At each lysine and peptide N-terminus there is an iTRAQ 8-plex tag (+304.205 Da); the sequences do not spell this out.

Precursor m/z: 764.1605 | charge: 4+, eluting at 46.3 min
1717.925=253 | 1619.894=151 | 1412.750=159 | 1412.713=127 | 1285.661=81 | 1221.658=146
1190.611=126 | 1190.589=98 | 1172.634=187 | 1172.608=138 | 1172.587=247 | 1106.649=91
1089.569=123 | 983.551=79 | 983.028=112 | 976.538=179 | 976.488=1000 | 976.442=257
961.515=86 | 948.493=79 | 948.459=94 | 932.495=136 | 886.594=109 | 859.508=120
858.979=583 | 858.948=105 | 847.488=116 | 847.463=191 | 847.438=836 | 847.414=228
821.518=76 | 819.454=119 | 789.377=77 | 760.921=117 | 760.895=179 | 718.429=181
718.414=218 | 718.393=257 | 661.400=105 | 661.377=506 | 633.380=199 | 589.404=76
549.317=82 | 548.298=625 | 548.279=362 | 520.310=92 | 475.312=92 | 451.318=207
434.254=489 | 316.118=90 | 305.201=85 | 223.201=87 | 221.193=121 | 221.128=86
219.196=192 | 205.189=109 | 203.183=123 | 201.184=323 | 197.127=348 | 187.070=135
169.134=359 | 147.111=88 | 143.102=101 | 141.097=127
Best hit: ENLGEEITFPVIADDRGELAEK
Estimated confidence: firm, 99%
Mods: only the fixed ones; Elemental formula: C120[13C]14H217N33[15N]2O45; Bonds covered: 15 of 21; Protein match: Peroxiredoxin (TEU_09150, A0A097QVH8); Taxon: Thermococcus eurythermalis; Order not fixed by the main ion series: I12-A13, R16-E21
Assignments:
976.488  b6
847.438  b5
548.298  b2
858.979  y13(2+)
661.377  b3
434.254  b1
169.134  PV-CO internal
197.127  PV internal
1717.925  b13
718.414  b4
451.318  y1
633.380  a3
1619.894  y12
1221.658  y8
1172.608  b8-H2O
932.495  y14(2+)
187.070  GE internal
1190.611  b8
1089.569  b7
819.454  a5
760.921  y11(2+)
983.028  y15(2+)
520.310  a2
1106.649  y7
316.118  GEE internal
948.493  a6

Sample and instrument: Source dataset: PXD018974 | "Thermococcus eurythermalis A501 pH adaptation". Sample organism: Thermococcus eurythermalis. The sample: strain: A501; material: cells; medium: Thermococcales rich medium; time: mid-exponential phase; mixed conditions: pH 4, pH 7 (control), pH 9; genome: CP008887-CP008888. Digestion of the proteins employed trypsin. The instrument used was TripleTOF 5600.